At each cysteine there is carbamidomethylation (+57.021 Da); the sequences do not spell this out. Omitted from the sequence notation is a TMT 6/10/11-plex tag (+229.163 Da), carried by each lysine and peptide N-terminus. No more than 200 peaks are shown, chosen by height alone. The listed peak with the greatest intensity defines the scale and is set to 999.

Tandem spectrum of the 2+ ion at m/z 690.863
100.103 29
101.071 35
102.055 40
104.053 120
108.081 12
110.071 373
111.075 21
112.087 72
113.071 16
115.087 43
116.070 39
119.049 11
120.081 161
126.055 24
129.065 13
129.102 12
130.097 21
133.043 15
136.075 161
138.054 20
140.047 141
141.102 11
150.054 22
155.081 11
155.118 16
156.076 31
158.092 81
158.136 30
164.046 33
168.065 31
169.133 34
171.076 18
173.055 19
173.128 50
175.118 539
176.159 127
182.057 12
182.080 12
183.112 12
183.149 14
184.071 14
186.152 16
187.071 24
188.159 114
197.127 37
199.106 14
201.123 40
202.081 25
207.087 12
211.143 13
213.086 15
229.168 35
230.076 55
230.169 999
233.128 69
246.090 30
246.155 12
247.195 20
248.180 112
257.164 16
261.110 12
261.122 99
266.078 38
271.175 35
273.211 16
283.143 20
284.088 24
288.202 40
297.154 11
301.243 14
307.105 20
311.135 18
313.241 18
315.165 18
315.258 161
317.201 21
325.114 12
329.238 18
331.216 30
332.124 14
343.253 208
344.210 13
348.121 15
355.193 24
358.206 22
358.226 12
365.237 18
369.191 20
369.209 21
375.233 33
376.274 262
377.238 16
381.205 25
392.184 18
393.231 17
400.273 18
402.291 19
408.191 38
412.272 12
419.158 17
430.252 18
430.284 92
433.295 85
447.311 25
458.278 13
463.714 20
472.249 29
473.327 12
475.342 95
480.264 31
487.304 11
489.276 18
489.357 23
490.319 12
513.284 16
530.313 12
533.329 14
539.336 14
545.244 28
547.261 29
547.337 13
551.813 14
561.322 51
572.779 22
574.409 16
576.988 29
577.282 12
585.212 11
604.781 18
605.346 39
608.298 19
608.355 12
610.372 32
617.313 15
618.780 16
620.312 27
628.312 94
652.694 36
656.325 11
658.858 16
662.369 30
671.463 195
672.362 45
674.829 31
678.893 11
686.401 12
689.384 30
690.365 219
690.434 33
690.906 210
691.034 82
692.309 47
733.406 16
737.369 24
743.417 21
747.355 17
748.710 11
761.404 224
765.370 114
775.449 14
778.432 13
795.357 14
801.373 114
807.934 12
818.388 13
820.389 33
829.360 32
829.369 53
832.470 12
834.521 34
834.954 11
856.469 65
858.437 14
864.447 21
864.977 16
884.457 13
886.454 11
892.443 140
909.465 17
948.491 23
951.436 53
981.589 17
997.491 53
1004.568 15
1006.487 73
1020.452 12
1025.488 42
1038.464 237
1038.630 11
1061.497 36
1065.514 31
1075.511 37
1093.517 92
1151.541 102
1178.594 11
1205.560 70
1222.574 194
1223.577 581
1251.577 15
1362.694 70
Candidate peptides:
1. LSMEAMNSIR | 99%
Mods: only the fixed ones
Intensity explained: 35%
Bond coverage: 8 of 9
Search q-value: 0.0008
Protein match: Aldehyde dehydrogenase domain-containing protein (NEMVEDRAFT_v1g170078, A7SFM8)
Ions assigned: 175.118 (y1 +R); 288.202 (y2 +I); 375.233 (y3 +S); 489.276 (y4 +N); 620.312 (y5 +M); 820.389 (y7 +EA); 951.436 (y8 +M); 1038.464 (y9 +S); 343.253 (b1 +L); 430.284 (b2 +S); 561.322 (b3 +M); 761.404 (b5 +EA); 892.443 (b6 +M); 1006.487 (b7 +N); 1093.517 (b8 +S); 158.092 (y1-NH3); 271.175 (y2-NH3); 358.206 (y3-NH3); 472.249 (y4-NH3); 1020.452 (y9-H2O); 412.272 (b2-H2O); 672.362 (b4-H2O); 1075.511 (b8-H2O); 315.258 (a1); 402.291 (a2); 533.329 (a3); 733.406 (a5); 864.447 (a6); 297.154 (internal NSI-H2O); 315.165 (internal NSI); 332.124 (internal MEA); 348.121 (internal SME); 419.158 (internal SMEA); 102.055 (imm(E)); 104.053 (imm(M)); 112.087 (imm(R-NH3)); 230.169 (tag ion)

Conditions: Species: Nematostella vectensis. Sample conditions: material: decellularized mesoglea (extracellular matrix). Digestion: trypsin. Run on Q Exactive.